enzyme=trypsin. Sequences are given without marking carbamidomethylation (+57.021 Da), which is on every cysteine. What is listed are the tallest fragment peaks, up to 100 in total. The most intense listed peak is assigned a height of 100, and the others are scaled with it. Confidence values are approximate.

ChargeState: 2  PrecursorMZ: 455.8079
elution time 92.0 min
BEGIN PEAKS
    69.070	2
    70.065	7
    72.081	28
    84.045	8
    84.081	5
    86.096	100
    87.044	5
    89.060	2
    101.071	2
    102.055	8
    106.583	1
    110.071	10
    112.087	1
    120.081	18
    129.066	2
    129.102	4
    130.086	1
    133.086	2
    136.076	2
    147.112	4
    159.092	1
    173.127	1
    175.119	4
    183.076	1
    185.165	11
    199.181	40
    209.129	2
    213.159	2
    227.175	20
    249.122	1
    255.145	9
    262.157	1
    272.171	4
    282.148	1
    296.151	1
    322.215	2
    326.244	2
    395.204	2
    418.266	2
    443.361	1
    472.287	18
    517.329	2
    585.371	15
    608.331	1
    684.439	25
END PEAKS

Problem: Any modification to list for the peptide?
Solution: None.

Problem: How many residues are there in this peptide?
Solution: Residues: 8.

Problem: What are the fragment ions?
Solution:
175.119  y1+
272.171  y2+
472.287  y4+
585.371  y5+
684.439  y6+
227.175  b2+
326.244  b3+
255.145  y2-NH3+
199.181  a2+
185.165  IV-CO internal
213.159  IV internal
70.065  imm. P
72.081  imm. V
86.096  imm. L/I
112.087  imm. R-NH3

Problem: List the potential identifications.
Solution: LIVISLPR, near certain, 99%

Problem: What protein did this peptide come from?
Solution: Large ribosomal subunit protein uL5 (rplE, P56033, Helicobacter pylori), residues 103 to 110.